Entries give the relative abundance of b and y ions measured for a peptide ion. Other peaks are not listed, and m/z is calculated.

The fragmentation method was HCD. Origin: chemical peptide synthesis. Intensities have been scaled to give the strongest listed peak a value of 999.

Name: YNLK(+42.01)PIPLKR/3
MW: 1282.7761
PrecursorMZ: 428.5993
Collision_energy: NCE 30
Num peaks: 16
175.119 140 y1
257.179 190 y4²⁺
278.114 210 b2
303.214 40 y2
362.247 100 y6²⁺
391.198 90 b3
416.298 70 y3
447.300 230 y7²⁺
503.842 50 y8²⁺
513.351 929 y4
560.864 60 y9²⁺
561.303 120 b4
626.435 40 y5
658.356 20 b5
723.488 999 y6
893.593 50 y7

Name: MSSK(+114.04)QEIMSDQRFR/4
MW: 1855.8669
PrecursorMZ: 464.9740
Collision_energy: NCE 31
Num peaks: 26
175.119 60 y1
219.080 80 b2
274.628 20 b4²⁺
303.677 669 y4²⁺
313.820 10 y7³⁺
322.187 20 y2
338.658 10 b5²⁺
361.191 40 y5²⁺
403.179 20 b6²⁺
404.707 210 y6²⁺
437.215 20 y10³⁺
470.227 999 y7²⁺
517.928 30 y11³⁺
526.769 599 y8²⁺
546.939 60 y12³⁺
548.250 30 b4
575.949 100 y13³⁺
591.290 549 y9²⁺
606.347 40 y4
655.320 480 y10²⁺
676.308 30 b5
776.388 80 y11²⁺
805.351 70 b6
808.406 10 y6
819.904 10 y12²⁺
918.435 20 b7

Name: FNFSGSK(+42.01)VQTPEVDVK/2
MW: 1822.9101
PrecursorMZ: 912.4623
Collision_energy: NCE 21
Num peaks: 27
147.113 130 y1
246.181 190 y2
262.119 240 b2
361.208 280 y3
409.187 160 b3
460.277 80 y4
496.219 130 b4
640.273 80 b6
686.372 999 y6
708.372 140 y13²⁺
781.907 480 y14²⁺
787.420 579 y7
810.378 130 b7
838.928 40 y15²⁺
909.446 330 b8
915.478 709 y8
1014.547 589 y9
1037.505 300 b9
1138.553 390 b10
1184.652 230 y10
1271.684 170 y11
1328.706 280 y12
1364.648 40 b12
1415.738 240 y13
1463.717 150 b13
1578.743 130 b14
1677.812 40 b15

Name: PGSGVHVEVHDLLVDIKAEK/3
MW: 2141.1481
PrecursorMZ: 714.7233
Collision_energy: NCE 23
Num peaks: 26
147.113 250 y1
155.081 58 b2
347.193 77 y3
398.203 135 b5
500.254 135 b10²⁺
557.767 672 b11²⁺
588.372 288 y5
614.309 864 b12²⁺
634.331 96 b7
670.852 999 b13²⁺
690.398 384 y12²⁺
703.398 577 y6
720.386 346 b14²⁺
763.373 135 b8
777.899 615 b15²⁺
802.467 672 y7
804.454 115 y14²⁺
862.442 115 b9
872.983 519 y15²⁺
898.489 96 b17²⁺
915.551 403 y8
994.544 96 y18²⁺
998.529 327 b19²⁺
1023.055 135 y19²⁺
1028.635 307 y9
1143.662 135 y10

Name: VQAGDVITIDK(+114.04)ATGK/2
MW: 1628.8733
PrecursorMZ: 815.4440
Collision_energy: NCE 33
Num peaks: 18
147.113 80 y1
204.134 80 y2
228.134 869 b2
299.171 200 b3
305.182 100 y3
376.219 110 y4
471.220 190 b5
570.288 160 b6
618.357 250 y5
683.372 50 b7
733.384 390 y6
846.468 240 y7
947.516 999 y8
1060.600 729 y9
1159.668 210 y10
1274.695 120 y11
1331.717 330 y12
1402.754 649 y13

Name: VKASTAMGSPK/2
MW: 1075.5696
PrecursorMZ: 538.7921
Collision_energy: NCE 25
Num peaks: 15
228.171 270 b2
244.166 50 y2
299.208 50 b3
386.240 20 b4
388.219 20 y4
489.258 330 y10²⁺
519.260 30 y5
558.325 20 b6
590.297 40 y6
689.365 10 b7
691.344 50 y7
778.376 190 y8
833.419 40 b9
849.413 999 y9
977.508 10 y10

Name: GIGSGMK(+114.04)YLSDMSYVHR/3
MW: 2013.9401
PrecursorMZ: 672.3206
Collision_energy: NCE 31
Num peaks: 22
171.113 500 b2
175.119 370 y1
228.134 270 b3
312.178 380 y2
315.166 90 b4
331.174 140 y5²⁺
396.695 100 y6²⁺
411.246 250 y3
497.724 190 y8²⁺
574.310 440 y4
661.342 909 y5
756.867 280 y11²⁺
792.382 539 y6
822.387 100 y12²⁺
850.898 230 y13²⁺
907.409 509 y7
908.429 480 b8
922.925 749 y15²⁺
994.441 999 y8
1107.525 410 y9
1108.546 260 b10
1270.589 390 y10

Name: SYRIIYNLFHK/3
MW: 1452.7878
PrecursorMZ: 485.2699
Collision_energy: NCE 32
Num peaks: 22
147.113 315 y1
204.106 35 b3²⁺
251.103 35 b2
260.648 53 b4²⁺
272.666 35 y4²⁺
284.172 491 y2
317.190 35 b5²⁺
329.687 18 y5²⁺
407.204 438 b3
411.219 53 y6²⁺
431.240 386 y3
520.288 771 b4
544.324 298 y4
602.353 88 y9²⁺
633.372 999 b5
658.367 438 y5
683.885 70 y10²⁺
796.435 263 b6
821.430 263 y6
910.478 280 b7
1023.562 35 b8
1170.631 35 b9